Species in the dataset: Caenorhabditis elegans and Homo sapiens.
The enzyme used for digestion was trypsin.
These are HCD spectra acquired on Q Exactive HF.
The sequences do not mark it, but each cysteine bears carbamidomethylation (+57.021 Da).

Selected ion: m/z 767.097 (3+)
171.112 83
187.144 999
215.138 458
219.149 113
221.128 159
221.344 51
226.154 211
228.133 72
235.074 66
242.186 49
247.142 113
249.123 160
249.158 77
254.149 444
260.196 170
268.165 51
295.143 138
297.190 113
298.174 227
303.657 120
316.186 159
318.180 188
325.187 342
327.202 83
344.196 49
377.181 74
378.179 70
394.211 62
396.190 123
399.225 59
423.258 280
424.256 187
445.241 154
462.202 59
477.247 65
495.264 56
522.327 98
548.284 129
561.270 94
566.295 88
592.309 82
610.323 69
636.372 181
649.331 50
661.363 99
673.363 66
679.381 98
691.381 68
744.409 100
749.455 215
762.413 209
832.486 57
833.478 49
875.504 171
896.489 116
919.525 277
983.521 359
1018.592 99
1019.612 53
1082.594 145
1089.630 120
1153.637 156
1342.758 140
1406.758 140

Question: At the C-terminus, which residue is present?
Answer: K (lysine).

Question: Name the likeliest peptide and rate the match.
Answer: TLTFFVALPGVAVSM(ox)LNVYLK
Certainty: very high, 99%

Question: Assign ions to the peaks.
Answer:
187.144,a(2)
215.138,b(2)
254.149,internal PGV
983.521,y(8)
325.187,internal PGVA
423.258,y(3)
919.525,y(8)-CH4SO
298.174,b(3)-H2O
749.455,y(6)
762.413,b(7)-H2O
318.180,internal FVA
424.256,internal PGVAV
636.372,y(5)
875.504,b(8)-H2O
260.196,y(2)
249.123,internal TF
316.186,b(3)
221.128,internal TF-CO
445.241,b(4)-H2O
1082.594,y(9)
1406.758,y(13)
295.143,internal FF
396.190,internal TFF
1089.630,y(10)-CH4SO
896.489,y(7)
247.142,internal FV
219.149,internal FV-CO
1018.592,y(9)-CH4SO
522.327,y(4)
171.112,internal VA
327.202,internal LNV
592.309,b(5)-H2O
377.181,internal NVY
228.133,internal LN
378.179,internal TFF-H2O
610.323,b(5)
691.381,b(6)-H2O
235.074,internal SM(ox)
394.211,internal FFV
462.202,internal SM(ox)LN
832.486,y(7)-CH4SO
268.165,internal LPG
242.186,y(2)-H2O

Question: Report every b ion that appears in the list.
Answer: b2, b3 and b5.